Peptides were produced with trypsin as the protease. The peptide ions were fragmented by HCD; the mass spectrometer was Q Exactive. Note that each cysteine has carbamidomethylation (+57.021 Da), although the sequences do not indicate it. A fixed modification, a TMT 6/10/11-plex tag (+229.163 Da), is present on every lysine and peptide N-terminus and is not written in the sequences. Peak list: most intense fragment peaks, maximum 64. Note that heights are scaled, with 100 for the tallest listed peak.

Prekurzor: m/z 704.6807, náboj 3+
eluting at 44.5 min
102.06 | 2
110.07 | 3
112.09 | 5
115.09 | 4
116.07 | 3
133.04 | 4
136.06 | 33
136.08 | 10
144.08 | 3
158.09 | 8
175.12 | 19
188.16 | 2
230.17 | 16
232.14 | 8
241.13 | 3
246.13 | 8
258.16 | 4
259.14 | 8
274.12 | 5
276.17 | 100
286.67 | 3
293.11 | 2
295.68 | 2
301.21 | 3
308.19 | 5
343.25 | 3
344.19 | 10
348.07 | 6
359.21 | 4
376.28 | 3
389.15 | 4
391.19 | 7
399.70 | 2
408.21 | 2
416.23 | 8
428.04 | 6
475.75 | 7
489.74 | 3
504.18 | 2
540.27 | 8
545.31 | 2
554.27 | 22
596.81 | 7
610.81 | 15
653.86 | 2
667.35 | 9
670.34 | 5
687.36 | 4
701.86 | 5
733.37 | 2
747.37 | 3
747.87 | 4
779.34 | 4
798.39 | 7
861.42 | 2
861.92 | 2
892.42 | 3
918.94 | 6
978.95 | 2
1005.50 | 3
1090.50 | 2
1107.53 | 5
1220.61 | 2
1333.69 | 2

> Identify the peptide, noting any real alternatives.
ADRDQYELLCLDN[Deamidated]TR
Confidence in the match: very strong, 99%

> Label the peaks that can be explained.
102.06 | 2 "imm(E)"
110.07 | 3 "none"
112.09 | 5 "imm(R-NH3)"
115.09 | 4 "none"
116.07 | 3 "none"
133.04 | 4 "imm(C(cam))"
136.06 | 33 "none"
136.08 | 10 "imm(Y)"
144.08 | 3 "none"
158.09 | 8 "y1-NH3"
175.12 | 19 "y1"
188.16 | 2 "none"
230.17 | 16 "tag ion"
232.14 | 8 "none"
241.13 | 3 "none"
246.13 | 8 "internal LC-CO"
258.16 | 4 "y2-H2O"
259.14 | 8 "y2-NH3"
274.12 | 5 "internal LC"
276.17 | 100 "y2"
286.67 | 3 "b3++"
293.11 | 2 "internal YE"
295.68 | 2 "none"
301.21 | 3 "b1"
308.19 | 5 "none"
343.25 | 3 "none"
344.19 | 10 "b4++"
348.07 | 6 "none"
359.21 | 4 "none"
376.28 | 3 "none"
389.15 | 4 "internal CLD"
391.19 | 7 "y3"
399.70 | 2 "b5-NH3++"
408.21 | 2 "b5++"
416.23 | 8 "b2"
428.04 | 6 "none"
475.75 | 7 "none"
489.74 | 3 "b6++"
504.18 | 2 "internal CLDN[Deamidated]"
540.27 | 8 "none"
545.31 | 2 "none"
554.27 | 22 "b7++"
596.81 | 7 "none"
610.81 | 15 "b8++"
653.86 | 2 "none"
667.35 | 9 "b9++"
670.34 | 5 "b4-NH3"
687.36 | 4 "b4"
701.86 | 5 "none"
733.37 | 2 "none"
747.37 | 3 "b10++"
747.87 | 4 "b10++ iso1"
779.34 | 4 "y6"
798.39 | 7 "b5-NH3"
861.42 | 2 "b12++"
861.92 | 2 "b12++ iso1"
892.42 | 3 "y7"
918.94 | 6 "b13++"
978.95 | 2 "none"
1005.50 | 3 "y8"
1090.50 | 2 "b7-NH3"
1107.53 | 5 "b7"
1220.61 | 2 "b8"
1333.69 | 2 "b9"

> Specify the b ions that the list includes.
b1, b2, b3, b4, b5, b6, b7, b8, b9, b10, b12 and b13.

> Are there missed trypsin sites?
1, after R3.